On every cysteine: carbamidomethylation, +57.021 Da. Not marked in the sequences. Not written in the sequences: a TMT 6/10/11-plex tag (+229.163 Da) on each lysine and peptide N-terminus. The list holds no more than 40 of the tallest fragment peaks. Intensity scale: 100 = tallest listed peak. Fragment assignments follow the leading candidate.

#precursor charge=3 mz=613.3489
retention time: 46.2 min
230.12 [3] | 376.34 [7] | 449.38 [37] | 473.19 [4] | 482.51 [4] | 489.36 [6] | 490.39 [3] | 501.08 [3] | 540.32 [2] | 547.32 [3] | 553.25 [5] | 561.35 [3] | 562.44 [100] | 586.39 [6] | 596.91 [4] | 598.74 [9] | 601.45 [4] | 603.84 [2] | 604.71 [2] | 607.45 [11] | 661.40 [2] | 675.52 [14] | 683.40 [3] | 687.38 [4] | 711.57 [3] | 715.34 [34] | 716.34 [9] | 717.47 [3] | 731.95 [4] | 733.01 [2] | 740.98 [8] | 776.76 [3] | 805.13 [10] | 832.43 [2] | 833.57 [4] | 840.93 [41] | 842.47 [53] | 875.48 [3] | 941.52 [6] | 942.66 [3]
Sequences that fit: not identified

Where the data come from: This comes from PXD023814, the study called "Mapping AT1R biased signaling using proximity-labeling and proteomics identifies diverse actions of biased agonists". Sample from Homo sapiens. Sample conditions: material: cells (streptavidin-enriched proximity-labeled proteins); genotype: doxycycline-inducible AT1R-APEX overexpression; extract: biotin-streptavidin enrichment; method: TMT multiplexed labeling, Orbitrap. Cleaved with trypsin. Method used for fragmentation: CID. Fragments were measured at unit resolution, so match them within 0.5 m/z.